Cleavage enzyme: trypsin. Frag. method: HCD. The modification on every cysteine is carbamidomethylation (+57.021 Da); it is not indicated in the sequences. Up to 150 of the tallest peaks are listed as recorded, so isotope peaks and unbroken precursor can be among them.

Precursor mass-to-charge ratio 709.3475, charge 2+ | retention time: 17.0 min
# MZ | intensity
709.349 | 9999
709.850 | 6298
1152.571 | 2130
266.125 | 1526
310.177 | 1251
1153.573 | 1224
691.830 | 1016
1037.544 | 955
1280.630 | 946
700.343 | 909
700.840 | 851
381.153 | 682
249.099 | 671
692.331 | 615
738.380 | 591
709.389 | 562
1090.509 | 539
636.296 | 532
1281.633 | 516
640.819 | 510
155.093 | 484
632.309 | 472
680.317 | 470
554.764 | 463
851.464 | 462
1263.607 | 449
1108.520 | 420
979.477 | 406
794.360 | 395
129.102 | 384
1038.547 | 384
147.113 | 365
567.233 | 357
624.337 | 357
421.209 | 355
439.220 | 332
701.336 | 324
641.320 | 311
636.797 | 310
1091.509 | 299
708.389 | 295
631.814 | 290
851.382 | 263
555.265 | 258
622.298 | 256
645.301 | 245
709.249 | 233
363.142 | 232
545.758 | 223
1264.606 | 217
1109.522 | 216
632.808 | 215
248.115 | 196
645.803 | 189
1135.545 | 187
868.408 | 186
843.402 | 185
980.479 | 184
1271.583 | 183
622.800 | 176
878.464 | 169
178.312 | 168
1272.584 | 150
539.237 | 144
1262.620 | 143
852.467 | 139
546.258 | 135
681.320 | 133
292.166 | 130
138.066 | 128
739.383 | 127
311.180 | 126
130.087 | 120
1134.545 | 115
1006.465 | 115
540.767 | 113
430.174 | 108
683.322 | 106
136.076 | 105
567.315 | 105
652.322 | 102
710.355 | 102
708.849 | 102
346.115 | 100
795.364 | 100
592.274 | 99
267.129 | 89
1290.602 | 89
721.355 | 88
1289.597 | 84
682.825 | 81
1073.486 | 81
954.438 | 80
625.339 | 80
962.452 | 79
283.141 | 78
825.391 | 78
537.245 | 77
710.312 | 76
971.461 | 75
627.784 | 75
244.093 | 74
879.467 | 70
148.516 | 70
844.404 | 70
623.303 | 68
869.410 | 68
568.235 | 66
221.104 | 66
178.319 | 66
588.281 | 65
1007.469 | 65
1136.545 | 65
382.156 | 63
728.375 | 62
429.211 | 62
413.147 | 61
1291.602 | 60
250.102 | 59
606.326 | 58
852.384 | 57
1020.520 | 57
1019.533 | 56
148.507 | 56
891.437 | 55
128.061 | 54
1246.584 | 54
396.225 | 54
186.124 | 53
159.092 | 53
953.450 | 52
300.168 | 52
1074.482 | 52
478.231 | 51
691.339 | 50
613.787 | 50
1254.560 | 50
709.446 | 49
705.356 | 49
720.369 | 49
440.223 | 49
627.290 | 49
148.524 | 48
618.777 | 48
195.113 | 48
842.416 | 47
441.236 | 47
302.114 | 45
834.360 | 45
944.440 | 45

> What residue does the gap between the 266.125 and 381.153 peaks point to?
Peak-to-peak difference 115.028; matches aspartate (D), residue mass 115.027.

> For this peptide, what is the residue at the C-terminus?
Lysine, written K.

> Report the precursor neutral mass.
It comes to 1416.680 Da, via (m/z − 1.00728) × 2.

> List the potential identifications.
1. HQDWLNGKEYK, 99%

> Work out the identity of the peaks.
[(129.102, "y1-H2O"), (130.087, "y1-NH3"), (136.076, "Y immonium"), (147.113, "y1"), (159.092, "W immonium"), (186.124, "GK internal"), (244.093, "QD internal"), (248.115, "b2-H2O"), (249.099, "b2-NH3"), (250.102, "b2-NH3 13C"), (266.125, "b2"), (267.129, "b2 13C"), (292.166, "y2-H2O"), (300.168, "NGK internal"), (302.114, "DW internal"), (310.177, "y2"), (311.180, "y2 13C"), (363.142, "b3-H2O"), (381.153, "b3"), (382.156, "b3 13C"), (421.209, "y3-H2O"), (429.211, "NGKE internal"), (430.174, "QDW internal"), (439.220, "y3"), (440.223, "y3 13C"), (478.231, "GKEY internal"), (539.237, "a4"), (545.758, "b9-H2O++"), (546.258, "b9-H2O++ 13C"), (554.764, "b9++"), (555.265, "b9++ 13C"), (567.233, "b4"), (567.315, "y4"), (568.235, "b4 13C"), (606.326, "y5-H2O"), (624.337, "y5"), (625.339, "y5 13C"), (627.290, "b10-H2O++"), (627.784, "b10-NH3++"), (631.814, "y10-H2O++"), (632.309, "y10-NH3++"), (632.808, "y10-NH3++ 13C"), (636.296, "b10++"), (636.797, "b10++ 13C"), (640.819, "y10++"), (641.320, "y10++ 13C"), (652.322, "a5"), (680.317, "b5"), (681.320, "b5 13C"), (700.343, "precursor-H2O++"), (700.840, "precursor-H2O++ 13C"), (701.336, "precursor-H2O++ 13C2"), (709.349, "precursor++"), (709.850, "precursor++ 13C"), (710.355, "precursor++ 13C2"), (720.369, "y6-H2O"), (721.355, "y6-NH3"), (738.380, "y6"), (739.383, "y6 13C"), (794.360, "b6"), (795.364, "b6 13C"), (834.360, "b7-NH3"), (851.382, "b7"), (851.464, "y7"), (852.384, "b7 13C"), (852.467, "y7 13C"), (962.452, "b8-NH3"), (979.477, "b8"), (980.479, "b8 13C"), (1019.533, "y8-H2O"), (1020.520, "y8-NH3"), (1037.544, "y8"), (1038.547, "y8 13C"), (1090.509, "b9-H2O"), (1091.509, "b9-H2O 13C"), (1108.520, "b9"), (1109.522, "b9 13C"), (1135.545, "y9-NH3"), (1136.545, "y9-NH3 13C"), (1152.571, "y9"), (1153.573, "y9 13C"), (1254.560, "b10-NH3"), (1262.620, "y10-H2O"), (1263.607, "y10-NH3"), (1264.606, "y10-NH3 13C"), (1271.583, "b10"), (1272.584, "b10 13C"), (1280.630, "y10"), (1281.633, "y10 13C")]